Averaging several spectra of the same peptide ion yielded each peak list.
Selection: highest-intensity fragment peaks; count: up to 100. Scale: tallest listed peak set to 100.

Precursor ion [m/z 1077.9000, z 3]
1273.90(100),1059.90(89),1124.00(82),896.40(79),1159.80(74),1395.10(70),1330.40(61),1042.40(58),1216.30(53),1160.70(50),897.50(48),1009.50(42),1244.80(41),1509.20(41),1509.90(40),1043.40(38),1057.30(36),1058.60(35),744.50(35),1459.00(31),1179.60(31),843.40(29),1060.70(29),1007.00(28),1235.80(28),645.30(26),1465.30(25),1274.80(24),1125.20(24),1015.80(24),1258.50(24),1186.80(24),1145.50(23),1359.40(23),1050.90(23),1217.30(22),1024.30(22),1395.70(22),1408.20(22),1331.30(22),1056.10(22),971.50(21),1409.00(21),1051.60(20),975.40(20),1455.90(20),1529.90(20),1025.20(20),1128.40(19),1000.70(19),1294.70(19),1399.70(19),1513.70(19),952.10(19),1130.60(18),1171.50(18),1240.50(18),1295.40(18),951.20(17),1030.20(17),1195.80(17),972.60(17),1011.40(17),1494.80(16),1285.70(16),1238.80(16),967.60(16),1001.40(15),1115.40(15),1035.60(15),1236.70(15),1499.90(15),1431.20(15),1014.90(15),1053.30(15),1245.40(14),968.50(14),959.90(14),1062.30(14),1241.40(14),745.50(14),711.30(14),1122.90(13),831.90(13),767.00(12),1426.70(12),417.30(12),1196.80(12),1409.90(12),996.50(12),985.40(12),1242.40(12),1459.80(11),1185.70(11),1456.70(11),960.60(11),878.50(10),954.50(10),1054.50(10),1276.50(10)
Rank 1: TLTGAELDLAEAQQQIQHLEAQVVEVLER
Certainty: 0.99
PTMs: none; Monoisotopic mass: 3230.6783 Da; Intensity explained: 42%; Bonds covered: 19 of 28
Labelled peaks: y22++ = 1273.90 | y18++ = 1059.90 | y19++ = 1124.00 | y15++ or b9-H2O = 896.40 | y20++ = 1159.80 | y24++ = 1395.10 | y23++ = 1330.40 | y9 = 1042.40 | y21++ = 1216.30 | b23++ = 1244.80 | y27++ = 1509.20 | y9 isotope = 1043.40 | y6 = 744.50 | y26++ = 1459.00 | y7 = 843.40 | y5 = 645.30 | y17++ = 1024.30 | b26++ = 1408.20 | y8 = 971.50 | y10 = 1171.50 | y8 isotope = 972.60 | y16++ = 959.90 | y6 isotope = 745.50 | y14++ = 831.90 | y3 = 417.30 | b10 = 985.40

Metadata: Organism(s): Rattus norvegicus. Fragmentation | CID. Fragment m/z values are accurate only to about 0.5.